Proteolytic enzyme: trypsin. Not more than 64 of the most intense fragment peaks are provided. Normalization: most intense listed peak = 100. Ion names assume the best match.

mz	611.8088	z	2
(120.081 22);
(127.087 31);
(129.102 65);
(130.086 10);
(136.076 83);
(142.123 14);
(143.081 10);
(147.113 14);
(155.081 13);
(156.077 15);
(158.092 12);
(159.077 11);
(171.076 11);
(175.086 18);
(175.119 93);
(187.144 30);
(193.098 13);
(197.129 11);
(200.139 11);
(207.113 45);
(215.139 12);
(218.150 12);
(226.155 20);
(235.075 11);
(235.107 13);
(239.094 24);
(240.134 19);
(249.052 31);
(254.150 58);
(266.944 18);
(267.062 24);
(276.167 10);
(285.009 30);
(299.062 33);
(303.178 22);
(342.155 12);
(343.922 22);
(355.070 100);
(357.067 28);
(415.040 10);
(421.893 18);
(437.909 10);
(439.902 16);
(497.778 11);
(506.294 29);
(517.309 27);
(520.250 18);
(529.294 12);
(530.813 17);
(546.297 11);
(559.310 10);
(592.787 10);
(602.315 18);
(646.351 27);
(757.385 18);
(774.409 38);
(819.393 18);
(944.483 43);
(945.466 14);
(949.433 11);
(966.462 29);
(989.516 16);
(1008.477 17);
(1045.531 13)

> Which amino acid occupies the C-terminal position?
Arginine, i.e. R.

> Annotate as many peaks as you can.
y(1)-NH3 158.092, y(1) 175.119, a(2) 187.144, b(2)-H2O 197.129, b(2) 215.139, y(2) 303.178, y(4) 517.309, y(5) 646.351, y(6)-NH3 757.385, y(6) 774.409, y(8)-CH4SO 944.483, y(8) 1008.477, y(9)-CH4SO 1045.531

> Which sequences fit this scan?
ITSM[+15.9949]QETIQR
How sure: confident, 99%

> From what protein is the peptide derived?
Alpha,alpha-trehalose-phosphate synthase (GCM10007049_22130, A0A918Q024, Echinicola pacifica), residues 436 to 445.

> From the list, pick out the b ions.
b2.